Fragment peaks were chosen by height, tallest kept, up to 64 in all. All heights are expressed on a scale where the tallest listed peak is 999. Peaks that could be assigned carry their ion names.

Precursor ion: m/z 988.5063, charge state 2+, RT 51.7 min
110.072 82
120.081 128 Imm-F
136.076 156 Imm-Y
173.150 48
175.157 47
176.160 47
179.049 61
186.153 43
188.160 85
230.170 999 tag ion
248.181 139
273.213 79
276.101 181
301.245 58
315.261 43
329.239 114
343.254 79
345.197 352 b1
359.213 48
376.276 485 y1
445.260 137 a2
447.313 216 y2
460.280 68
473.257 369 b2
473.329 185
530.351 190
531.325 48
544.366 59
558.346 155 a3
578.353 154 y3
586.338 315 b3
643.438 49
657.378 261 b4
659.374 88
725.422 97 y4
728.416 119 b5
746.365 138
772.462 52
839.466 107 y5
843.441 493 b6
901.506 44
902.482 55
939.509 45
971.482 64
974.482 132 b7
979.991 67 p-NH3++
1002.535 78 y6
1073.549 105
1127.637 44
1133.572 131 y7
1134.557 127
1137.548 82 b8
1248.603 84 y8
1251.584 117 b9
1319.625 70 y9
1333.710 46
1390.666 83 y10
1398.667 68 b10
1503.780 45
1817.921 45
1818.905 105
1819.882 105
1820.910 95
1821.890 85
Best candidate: [TMT6plex]-DQLAADMYNFMAK[TMT6plex]
Chance of being right: 0.99
Formula: C82[13C]8H140N18[15N]2O25S2
Calculated mass: 1974.9949 Da
Error: +1.6 ppm
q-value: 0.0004
Organism: Homo sapiens
Measured neutral mass: 1974.998 Da

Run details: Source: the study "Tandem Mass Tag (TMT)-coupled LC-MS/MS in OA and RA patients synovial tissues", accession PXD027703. Sample: Homo sapiens. Peptides were generated by digestion with trypsin. Measured on Q Exactive (HCD).